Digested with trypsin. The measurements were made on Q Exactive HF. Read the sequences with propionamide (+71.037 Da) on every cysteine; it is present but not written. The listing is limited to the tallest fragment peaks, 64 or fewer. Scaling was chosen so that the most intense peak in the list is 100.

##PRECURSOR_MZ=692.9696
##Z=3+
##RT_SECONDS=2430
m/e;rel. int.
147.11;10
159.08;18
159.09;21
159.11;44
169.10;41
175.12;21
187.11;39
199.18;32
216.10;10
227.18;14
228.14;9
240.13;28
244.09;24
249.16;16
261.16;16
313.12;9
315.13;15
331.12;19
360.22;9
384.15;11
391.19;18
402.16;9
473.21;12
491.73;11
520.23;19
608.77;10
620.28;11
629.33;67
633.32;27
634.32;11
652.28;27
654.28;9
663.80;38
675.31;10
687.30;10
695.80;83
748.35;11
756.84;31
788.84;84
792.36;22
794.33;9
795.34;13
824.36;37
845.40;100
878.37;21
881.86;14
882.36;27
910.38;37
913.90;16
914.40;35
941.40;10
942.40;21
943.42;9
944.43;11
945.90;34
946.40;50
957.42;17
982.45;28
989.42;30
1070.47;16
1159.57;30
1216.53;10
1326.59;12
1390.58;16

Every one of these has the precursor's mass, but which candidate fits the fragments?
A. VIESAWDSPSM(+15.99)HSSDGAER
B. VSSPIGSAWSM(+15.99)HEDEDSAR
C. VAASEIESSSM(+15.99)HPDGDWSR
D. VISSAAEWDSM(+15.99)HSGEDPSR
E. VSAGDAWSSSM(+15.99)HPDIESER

Choice E (VSAGDAWSSSM(+15.99)HPDIESER). Matched b and y fragment ions: 2 for A, 4 for B, 3 for C, 2 for D and 21 for E.

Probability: 0.99
Identified fragments: 159.08 int(SA); 159.09 W immonium; 159.11 a2; 169.10 b2-H2O; 175.12 y1; 187.11 b2; 216.10 int(SAG); 240.13 b3-H2O; 244.09 int(AGD); 315.13 int(AGDA); 331.12 int(SAGD); 391.19 y3; 491.73 y8++; 520.23 y4; 608.77 y10++; 620.28 y11-CH4SO++; 633.32 y5; 652.28 y11++; 663.80 y12-CH4SO++; 687.30 b7; 695.80 y12++; 748.35 y6; 788.84 y13++; 792.36 y14-CH4SO++; 824.36 y14++; 845.40 y7; 878.37 b17-H2O++; 881.86 y15++; 882.36 y15++ 13C; 910.38 y16++; 913.90 y17-CH4SO++; 945.90 y17++; 946.40 y17++ 13C; 957.42 y18-CH4SO++; 982.45 y8; 989.42 y18++; 1216.53 y10; 1326.59 y12-CH4SO; 1390.58 y12